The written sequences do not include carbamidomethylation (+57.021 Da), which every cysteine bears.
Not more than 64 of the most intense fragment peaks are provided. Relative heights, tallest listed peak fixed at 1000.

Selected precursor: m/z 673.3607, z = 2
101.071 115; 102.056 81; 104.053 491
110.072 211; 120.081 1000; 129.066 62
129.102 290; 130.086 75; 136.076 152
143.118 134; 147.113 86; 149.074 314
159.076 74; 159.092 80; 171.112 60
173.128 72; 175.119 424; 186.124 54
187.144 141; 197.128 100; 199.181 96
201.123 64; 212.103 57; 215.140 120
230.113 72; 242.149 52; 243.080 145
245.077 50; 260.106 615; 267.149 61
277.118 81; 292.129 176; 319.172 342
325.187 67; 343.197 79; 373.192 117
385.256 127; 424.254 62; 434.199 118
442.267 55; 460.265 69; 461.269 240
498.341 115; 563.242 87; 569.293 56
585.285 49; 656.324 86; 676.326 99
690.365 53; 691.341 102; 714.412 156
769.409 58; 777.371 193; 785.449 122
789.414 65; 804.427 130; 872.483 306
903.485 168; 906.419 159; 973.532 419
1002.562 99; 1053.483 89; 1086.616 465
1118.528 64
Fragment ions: y1 (175.119), y3 (385.256), y4 (498.341), y6 (714.412), y7 (785.449), y8 (872.483), y9 (973.532), y10 (1086.616), b2 (260.106), b3 (373.192), b2-NH3 (243.080), imm. Q (101.071), imm. E (102.056), imm. M (104.053)
Putative peptide: MQLTSASELPLR
Match confidence: 99%
Not ruled out: -
Formula: C57H100N16O19S | Calculated mass: 1344.7071 Da | Mass error: -0.2 ppm | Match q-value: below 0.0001 | Source protein: Acetyltransferase, GNAT family (MXAN_2615, Q1D939) | Location: 1-12
Probably co-isolated: AGTLVVISSVAGDR [z=2] - b2 (129.066), b3 (230.113), b4 (343.197), b5 (442.267), y7 (691.341), y9 (903.485), y10 (1002.562)

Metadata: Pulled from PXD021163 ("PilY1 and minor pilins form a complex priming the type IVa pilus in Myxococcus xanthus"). Source organism: Myxococcus xanthus DK 1622. Experimental condition: strain: DK1622 derivative. Enzyme: trypsin. The mass spectrometer used for acquisition was Q Exactive.